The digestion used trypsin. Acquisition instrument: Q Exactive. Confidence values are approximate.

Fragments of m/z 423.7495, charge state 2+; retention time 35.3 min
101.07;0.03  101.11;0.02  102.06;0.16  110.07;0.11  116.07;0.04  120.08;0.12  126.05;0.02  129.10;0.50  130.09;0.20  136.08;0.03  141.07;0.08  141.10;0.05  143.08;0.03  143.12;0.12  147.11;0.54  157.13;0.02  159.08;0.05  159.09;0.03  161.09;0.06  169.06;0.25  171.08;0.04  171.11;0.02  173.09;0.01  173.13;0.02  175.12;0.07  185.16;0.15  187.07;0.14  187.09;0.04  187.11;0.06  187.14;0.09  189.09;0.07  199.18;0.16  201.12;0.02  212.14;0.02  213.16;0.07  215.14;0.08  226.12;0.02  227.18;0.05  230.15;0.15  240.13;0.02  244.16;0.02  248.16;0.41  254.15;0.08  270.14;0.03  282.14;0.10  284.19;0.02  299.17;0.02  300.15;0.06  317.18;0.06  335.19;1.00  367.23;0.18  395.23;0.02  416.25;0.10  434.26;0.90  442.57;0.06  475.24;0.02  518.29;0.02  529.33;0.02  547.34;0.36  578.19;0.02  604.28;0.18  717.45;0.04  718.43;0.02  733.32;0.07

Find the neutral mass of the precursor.
Applying (m/z − 1.00728) × 2 yields 845.484 Da.

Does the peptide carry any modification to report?
No modification to report.

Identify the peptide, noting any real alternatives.
EGLIVSTK
Probability: 99%

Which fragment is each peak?
335.19 = y3+, 434.26 = y4+, 147.11 = y1+, 129.10 = y1-H2O+, 248.16 = y2+, 547.34 = y5+, 169.06 = b2-H2O+, 130.09 = y1-NH3+, 199.18 = int. LI-CO, 102.06 = a1+, 230.15 = y2-H2O+, 185.16 = int. IV-CO, 187.07 = b2+, 143.12 = int. GL-CO, 416.25 = y4-H2O+, 282.14 = b3-H2O+, 189.09 = int. ST, 213.16 = int. IV, 161.09 = int. ST-CO, 300.15 = b3+, 317.18 = y3-H2O+, 187.11 = int. VS, 159.08 = a2+, 227.18 = int. LI, 171.08 = int. ST-H2O, 717.45 = y7+, 284.19 = int. GLI, 395.23 = b4-H2O+, 101.11 = imm K, 529.33 = y5-H2O+, 171.11 = int. GL

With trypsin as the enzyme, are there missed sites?
The peptide contains none.

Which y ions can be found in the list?
y1, y2, y3, y4, y5 and y7.

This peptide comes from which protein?
C-terminal processing peptidase (HMPREF9195_00595, A0AA87NSE1, Treponema medium), residues 266 to 273.